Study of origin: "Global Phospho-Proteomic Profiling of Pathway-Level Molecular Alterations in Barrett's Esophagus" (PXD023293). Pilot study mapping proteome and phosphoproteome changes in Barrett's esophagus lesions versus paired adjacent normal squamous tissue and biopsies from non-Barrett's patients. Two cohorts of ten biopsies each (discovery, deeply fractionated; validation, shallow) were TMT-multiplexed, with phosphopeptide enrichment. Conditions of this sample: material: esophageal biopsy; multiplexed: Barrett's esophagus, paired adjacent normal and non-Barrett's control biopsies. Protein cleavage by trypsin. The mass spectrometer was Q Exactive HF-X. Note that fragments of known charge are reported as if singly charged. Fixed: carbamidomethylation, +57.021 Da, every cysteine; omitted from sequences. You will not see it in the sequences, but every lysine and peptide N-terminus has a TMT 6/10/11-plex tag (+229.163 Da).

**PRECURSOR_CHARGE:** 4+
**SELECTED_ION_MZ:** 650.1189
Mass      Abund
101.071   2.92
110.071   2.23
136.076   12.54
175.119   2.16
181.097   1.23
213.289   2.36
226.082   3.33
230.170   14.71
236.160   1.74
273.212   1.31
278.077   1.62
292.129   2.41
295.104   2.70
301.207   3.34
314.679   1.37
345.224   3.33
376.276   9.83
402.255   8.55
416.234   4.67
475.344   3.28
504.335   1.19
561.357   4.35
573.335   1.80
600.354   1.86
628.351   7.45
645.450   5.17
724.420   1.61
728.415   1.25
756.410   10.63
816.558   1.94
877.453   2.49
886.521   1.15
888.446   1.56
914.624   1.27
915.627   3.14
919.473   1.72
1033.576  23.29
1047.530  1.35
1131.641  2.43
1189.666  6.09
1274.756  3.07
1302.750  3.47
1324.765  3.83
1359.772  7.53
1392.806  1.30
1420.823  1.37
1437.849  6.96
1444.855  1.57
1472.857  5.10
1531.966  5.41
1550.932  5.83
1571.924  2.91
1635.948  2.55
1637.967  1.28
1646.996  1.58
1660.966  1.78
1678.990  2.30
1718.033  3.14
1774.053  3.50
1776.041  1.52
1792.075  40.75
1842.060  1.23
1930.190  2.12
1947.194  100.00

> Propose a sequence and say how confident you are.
{"ATPEQYQILKENYGQK": "99%"}

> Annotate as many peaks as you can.
376.28 = y1, 504.34 = y2, 561.36 = y3, 724.42 = y4, 1324.77 = y7, 1437.85 = y8, 1550.93 = y9, 1678.99 = y10, 1842.06 = y11, 301.21 = b1, 402.26 = b2, 628.35 = b4, 756.41 = b5, 919.47 = b6, 1047.53 = b7, 1420.82 = y8-NH3, 1660.97 = y10-H2O, 273.21 = a1, 600.35 = a4, 728.42 = a5, 101.07 = immonium Q, 136.08 = immonium Y, 230.17 = cleaved tag

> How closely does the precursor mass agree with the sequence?
By calculation the m/z is 650.1190, which means an error of -0.2 ppm.

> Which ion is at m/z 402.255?
m/z: 402.255 | Ion: b2 | Description: the first 2 residues (AT), charge 1+